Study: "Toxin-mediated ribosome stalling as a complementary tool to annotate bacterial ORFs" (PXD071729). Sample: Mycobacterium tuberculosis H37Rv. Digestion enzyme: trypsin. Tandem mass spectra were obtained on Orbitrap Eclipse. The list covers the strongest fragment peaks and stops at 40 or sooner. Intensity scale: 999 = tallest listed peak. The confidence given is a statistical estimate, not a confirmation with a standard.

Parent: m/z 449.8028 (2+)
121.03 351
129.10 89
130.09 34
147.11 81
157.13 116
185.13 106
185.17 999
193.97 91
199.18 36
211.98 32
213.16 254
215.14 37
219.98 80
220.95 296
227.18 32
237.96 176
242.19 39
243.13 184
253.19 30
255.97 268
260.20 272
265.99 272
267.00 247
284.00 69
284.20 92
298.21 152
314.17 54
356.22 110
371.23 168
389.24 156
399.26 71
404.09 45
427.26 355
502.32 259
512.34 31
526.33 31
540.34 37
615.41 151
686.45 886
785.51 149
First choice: LVAIIELK
Probability: 0.99
Modified residues: none; Formula: C43H79N9O11; Calculated mass: 897.5899 Da; Precursor mass error: +1.3 ppm; Explained intensity: 69%; Backbone bonds with an ion: 7 of 7; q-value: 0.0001; Precursor neutral mass: 897.591 Da; Order not fixed by the main ion series: none
Fragment assignments: y1-H2O (129.10); y1-NH3 (130.09); y1 (147.11); int. AI-CO (157.13); int. AI (185.13); a2 (185.17); int. II-CO (199.18); b2 (213.16); int. IE-CO (215.14); int. II (227.18); y2-H2O (242.19); int. IE (243.13); y2 (260.20); b3 (284.20); int. AII (298.21); int. IIE (356.22); y3-H2O (371.23); y3 (389.24); int. AIIE (427.26); y4 (502.32); y5 (615.41); y6 (686.45); y7 (785.51)